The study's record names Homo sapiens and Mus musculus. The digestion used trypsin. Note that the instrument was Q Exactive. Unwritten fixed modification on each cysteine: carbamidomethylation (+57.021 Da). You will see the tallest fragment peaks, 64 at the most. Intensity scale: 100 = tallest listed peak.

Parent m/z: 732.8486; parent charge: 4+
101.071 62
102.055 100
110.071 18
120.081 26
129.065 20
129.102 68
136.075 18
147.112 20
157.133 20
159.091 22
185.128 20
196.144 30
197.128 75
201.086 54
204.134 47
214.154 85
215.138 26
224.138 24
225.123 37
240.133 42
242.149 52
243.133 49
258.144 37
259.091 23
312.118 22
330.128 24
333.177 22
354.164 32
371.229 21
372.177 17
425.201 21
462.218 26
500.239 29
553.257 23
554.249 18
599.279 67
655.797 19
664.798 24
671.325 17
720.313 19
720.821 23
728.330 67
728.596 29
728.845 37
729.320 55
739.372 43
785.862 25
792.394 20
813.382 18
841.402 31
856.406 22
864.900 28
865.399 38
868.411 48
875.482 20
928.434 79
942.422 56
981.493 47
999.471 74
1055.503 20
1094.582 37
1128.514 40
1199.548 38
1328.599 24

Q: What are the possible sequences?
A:
1) QLEAEKMELQSALEEAEASLEHEEGK (confidence 0.99)

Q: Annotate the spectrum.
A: 102.055: immonium E, 214.154: a2, 928.434: y8, 999.471: y9, 129.102: y1-H2O, 599.279: y5, 101.071: a1, 942.422: b8-NH3, 729.320: y13++, 201.086: EA internal, 242.149: b2, 243.133: LE internal, 204.134: y2, 240.133: EK-H2O internal, 1128.514: y10, 1199.548: y11, 865.399: y16++ M+1, 258.144: EK internal, 225.123: b2-NH3, 728.845: p-NH3++++ M+1, 354.164: b3-NH3, 841.402: y7, 500.239: y9++, 728.596: p-NH3++++, 864.900: y16++, 215.138: LE-CO internal, 462.218: y4, 785.862: y14++, 224.138: b2-H2O, 664.798: y12++, 1328.599: y12, 330.128: EAE internal, 720.821: y13-H2O++ M+1, 259.091: EE internal, 553.257: b5-H2O, 856.406: b15-H2O++, 333.177: y3, 312.118: EAE-H2O internal, 425.201: b4-NH3, 185.128: AL internal, 1055.503: b9-NH3, 157.133: AL-CO internal, 147.112: y1, 720.313: y13-H2O++, 655.797: y12-H2O++, 813.382: b7-NH3, 554.249: b5-NH3, 110.071: immonium H, 671.325: b12-NH3++, 372.177: LEE internal

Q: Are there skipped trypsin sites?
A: Yes: after K6 (1 in all).

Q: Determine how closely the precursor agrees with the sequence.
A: From the calculated m/z, 732.8499, an error of -1.8 ppm follows.

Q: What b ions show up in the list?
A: b2.